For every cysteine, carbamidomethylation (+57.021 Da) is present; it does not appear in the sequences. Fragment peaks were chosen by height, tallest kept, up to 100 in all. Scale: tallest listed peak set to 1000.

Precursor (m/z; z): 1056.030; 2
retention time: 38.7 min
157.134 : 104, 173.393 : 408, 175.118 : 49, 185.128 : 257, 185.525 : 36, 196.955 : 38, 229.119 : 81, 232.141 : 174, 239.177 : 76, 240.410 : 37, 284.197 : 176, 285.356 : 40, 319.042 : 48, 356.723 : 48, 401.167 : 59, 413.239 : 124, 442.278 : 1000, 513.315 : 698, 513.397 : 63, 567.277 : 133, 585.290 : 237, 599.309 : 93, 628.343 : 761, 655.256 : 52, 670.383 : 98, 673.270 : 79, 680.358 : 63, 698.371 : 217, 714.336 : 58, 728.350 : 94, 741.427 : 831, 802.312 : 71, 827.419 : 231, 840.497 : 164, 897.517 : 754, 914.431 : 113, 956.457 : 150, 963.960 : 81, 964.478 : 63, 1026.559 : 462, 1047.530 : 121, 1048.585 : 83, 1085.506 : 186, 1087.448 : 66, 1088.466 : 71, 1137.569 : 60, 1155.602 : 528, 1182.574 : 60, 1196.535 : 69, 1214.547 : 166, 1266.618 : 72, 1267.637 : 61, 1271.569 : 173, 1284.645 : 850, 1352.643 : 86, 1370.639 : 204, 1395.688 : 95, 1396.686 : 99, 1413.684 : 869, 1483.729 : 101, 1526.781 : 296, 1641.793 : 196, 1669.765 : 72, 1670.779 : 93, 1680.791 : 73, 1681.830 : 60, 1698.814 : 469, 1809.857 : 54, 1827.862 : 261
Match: ALVEGDLEEEEGVIDAPLGR
Posterior probability: 99%
PTMs: none | Molecular formula: C90H147N23O35 | Theoretical neutral mass: 2110.0430 Da | Share of listed intensity explained: 87% | Bond coverage: 17 of 19 | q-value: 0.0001 | Source protein: Pseudouridine synthase (rluD, A0A0D8FUJ1) | Location: 176-195 | Protein's organism: Ferrimicrobium acidiphilum | Measured neutral mass: 2110.045 Da
Annotated peaks: 157.134 -> a2 | 175.118 -> y1 | 185.128 -> b2 | 229.119 -> VE internal | 232.141 -> y2 | 284.197 -> b3 | 401.167 -> VEGD internal | 413.239 -> b4 | 442.278 -> y4 | 513.315 -> y5 | 567.277 -> b6-H2O | 585.290 -> b6 | 628.343 -> y6 | 680.358 -> b7-H2O | 698.371 -> b7 | 741.427 -> y7 | 827.419 -> b8 | 840.497 -> y8 | 897.517 -> y9 | 914.431 -> y17 2+ | 956.457 -> b9 | 963.960 -> y18 2+ | 1026.559 -> y10 | 1047.530 -> p-NH3 2+ | 1085.506 -> b10 | 1155.602 -> y11 | 1196.535 -> b11-H2O | 1214.547 -> b11 | 1266.618 -> y12-H2O | 1267.637 -> y12-NH3 | 1271.569 -> b12 | 1284.645 -> y12 | 1352.643 -> b13-H2O | 1370.639 -> b13 | 1395.688 -> y13-H2O | 1396.686 -> y13-H2O 13C | 1413.684 -> y13 | 1483.729 -> b14 | 1526.781 -> y14 | 1641.793 -> y15 | 1669.765 -> b16 | 1670.779 -> b16 13C | 1680.791 -> y16-H2O | 1698.814 -> y16 | 1809.857 -> y17-H2O | 1827.862 -> y17

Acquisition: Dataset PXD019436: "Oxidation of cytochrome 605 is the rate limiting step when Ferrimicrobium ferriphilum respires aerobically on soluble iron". Organism: Ferrimicrobium acidiphilum DSM 19497. Recorded for this sample: run type: fraction series; strain: DSM 19497; material: cells; fraction: basic reverse phase fraction 04. The digestion used trypsin. The measurements used Orbitrap Fusion as the mass spectrometer and HCD for fragmentation.